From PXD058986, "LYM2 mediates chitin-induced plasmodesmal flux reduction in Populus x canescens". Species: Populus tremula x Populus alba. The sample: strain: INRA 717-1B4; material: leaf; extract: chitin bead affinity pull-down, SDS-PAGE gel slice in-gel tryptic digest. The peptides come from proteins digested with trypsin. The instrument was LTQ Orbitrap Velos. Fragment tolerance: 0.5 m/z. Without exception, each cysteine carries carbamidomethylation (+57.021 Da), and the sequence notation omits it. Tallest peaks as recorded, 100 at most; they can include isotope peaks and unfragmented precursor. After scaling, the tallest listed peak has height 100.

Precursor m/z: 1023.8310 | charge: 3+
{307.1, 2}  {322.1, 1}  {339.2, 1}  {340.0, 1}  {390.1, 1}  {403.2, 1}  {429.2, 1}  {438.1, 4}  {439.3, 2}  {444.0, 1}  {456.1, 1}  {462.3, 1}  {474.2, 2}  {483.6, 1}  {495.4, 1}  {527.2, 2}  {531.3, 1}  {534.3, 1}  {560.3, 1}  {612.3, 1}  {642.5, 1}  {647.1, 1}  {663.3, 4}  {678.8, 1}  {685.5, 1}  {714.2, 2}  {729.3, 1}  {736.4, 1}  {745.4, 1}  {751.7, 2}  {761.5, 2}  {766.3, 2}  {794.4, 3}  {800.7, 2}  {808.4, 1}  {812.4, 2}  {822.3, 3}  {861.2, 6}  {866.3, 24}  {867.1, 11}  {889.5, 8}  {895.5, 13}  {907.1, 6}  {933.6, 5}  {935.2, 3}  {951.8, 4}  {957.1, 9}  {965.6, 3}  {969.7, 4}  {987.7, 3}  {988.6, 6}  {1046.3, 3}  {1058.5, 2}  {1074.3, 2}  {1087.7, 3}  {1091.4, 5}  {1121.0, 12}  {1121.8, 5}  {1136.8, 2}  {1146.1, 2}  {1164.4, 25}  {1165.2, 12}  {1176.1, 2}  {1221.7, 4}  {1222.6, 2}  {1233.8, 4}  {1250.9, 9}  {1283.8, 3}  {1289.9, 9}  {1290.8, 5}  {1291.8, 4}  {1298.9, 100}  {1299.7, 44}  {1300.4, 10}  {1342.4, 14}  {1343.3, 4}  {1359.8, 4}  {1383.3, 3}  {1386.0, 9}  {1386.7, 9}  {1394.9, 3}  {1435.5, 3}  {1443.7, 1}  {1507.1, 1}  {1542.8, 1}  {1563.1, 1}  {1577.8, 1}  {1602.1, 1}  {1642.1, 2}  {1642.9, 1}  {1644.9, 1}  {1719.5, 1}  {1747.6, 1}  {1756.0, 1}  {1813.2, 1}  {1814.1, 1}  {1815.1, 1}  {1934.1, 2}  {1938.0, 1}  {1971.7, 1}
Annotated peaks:
663.3 → y5
907.1 → y16^2
1121.0 → y20^2
1164.4 → y21^2 +S
1221.7 → y22^2 +D
1298.9 → y24^2 +PG
866.3 → y24^3
1342.4 → y25^2 +S
895.5 → y25^3
1386.0 → y26^2 +S
1435.5 → y27^2 +V
957.1 → y27^3
714.2 → b15^2
1058.5 → y9-H2O
812.4 → b9-H2O
988.6 → b20-H2O^2
1289.9 → y24-H2O^2 or y24-NH3^2
Best hit: VTVSSPGDSPNTDGIHITQSTNVVLQDCK
ID confidence: 0.90
Lower-ranked matches: -
Chemical formula: C127H209N37O49S
Calculated mass: 3068.4721 Da
Precursor error: -0.3 ppm
Share of listed intensity explained: 49%
Precursor neutral mass: 3068.471 Da
Residues the ladder does not order: V1-T2, P6-G7, P10-D13, G14-I15, H16-V24, L25-K29